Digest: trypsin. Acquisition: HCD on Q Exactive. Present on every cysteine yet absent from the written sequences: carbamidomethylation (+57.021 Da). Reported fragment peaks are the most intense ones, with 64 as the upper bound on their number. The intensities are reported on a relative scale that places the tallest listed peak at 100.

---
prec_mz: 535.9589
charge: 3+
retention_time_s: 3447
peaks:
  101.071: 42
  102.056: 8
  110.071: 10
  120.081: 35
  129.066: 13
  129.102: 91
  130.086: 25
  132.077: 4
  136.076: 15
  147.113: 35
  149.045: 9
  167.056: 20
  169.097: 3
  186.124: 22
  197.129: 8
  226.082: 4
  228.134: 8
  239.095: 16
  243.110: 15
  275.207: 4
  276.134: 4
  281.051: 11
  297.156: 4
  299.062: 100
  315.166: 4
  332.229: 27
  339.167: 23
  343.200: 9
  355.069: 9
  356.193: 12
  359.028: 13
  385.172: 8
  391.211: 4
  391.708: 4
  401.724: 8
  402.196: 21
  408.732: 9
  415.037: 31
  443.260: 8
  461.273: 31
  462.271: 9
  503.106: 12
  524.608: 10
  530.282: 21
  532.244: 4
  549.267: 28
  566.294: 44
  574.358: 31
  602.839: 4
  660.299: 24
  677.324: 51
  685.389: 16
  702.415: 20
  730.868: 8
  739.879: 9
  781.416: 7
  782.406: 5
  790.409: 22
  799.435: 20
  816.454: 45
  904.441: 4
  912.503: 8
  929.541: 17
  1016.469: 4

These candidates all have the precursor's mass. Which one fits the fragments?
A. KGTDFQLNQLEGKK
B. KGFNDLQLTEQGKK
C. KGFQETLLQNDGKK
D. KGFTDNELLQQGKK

Candidate A, KGTDFQLNQLEGKK.

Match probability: 99%
What each peak is:
  101.071 imm Q
  102.056 imm E
  120.081 imm F
  129.102 y1-H2O
  130.086 y1-NH3
  147.113 y1
  169.097 b2-NH3
  186.124 b2
  228.134 int LN
  243.110 int NQ
  275.207 y2
  276.134 int FQ
  297.156 int EGK-H2O
  315.166 int EGK
  332.229 y3
  339.167 b6^2+
  343.200 y6-NH3^2+
  356.193 int QLN
  385.172 b4-NH3
  402.196 b4
  408.732 y7^2+
  443.260 y4-H2O
  461.273 y4
  530.282 p-NH3^3+
  532.244 b5-NH3
  549.267 b5
  574.358 y5
  602.839 y10^2+
  660.299 b6-NH3
  677.324 b6
  685.389 y6-NH3
  702.415 y6
  730.868 y13-NH3^2+
  790.409 b7
  799.435 y7-NH3
  816.454 y7
  929.541 y8